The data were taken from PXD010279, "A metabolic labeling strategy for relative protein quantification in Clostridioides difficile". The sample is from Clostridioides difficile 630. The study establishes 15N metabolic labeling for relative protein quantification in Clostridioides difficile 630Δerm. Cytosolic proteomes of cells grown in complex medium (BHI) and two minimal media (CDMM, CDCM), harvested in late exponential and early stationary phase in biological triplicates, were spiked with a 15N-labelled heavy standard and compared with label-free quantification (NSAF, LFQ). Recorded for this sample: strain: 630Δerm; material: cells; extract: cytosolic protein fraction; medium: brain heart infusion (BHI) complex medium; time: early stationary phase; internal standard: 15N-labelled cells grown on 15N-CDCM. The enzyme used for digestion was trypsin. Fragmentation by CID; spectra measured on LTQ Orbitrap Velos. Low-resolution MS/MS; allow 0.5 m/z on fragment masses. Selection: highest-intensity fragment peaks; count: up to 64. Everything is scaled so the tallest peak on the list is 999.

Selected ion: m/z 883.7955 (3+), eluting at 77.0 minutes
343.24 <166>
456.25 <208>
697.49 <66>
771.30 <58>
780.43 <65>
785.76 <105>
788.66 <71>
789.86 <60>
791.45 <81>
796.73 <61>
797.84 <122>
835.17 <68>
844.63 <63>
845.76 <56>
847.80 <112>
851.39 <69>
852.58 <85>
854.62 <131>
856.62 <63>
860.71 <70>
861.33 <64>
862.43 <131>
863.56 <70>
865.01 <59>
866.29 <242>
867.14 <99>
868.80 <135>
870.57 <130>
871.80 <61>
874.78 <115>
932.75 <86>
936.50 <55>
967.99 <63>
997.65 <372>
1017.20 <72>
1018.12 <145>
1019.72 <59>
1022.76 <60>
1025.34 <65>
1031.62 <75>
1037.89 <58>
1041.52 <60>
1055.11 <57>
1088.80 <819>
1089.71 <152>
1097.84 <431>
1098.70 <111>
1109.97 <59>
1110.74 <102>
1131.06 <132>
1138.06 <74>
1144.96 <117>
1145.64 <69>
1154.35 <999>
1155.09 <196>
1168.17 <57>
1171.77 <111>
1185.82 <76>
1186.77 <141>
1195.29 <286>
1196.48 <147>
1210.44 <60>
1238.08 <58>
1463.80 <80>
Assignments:
  343.24 y3
  456.25 y4
  1463.80 y13
  874.78 y16^2
  1186.77 b11
  997.65 b18^2
  1097.84 b20^2
  1154.35 b21^2
  1238.08 b23^2
  936.50 y9-NH3
  1088.80 b20-H2O^2
Candidate: M(diox)IPILLGMGLDEFSM(ox)SPISILPAR
Confidence: speculative, 20%
Other contenders: M(ox)IPILLGM(diox)GLDEFSMSPISILPAR (speculative, 15%)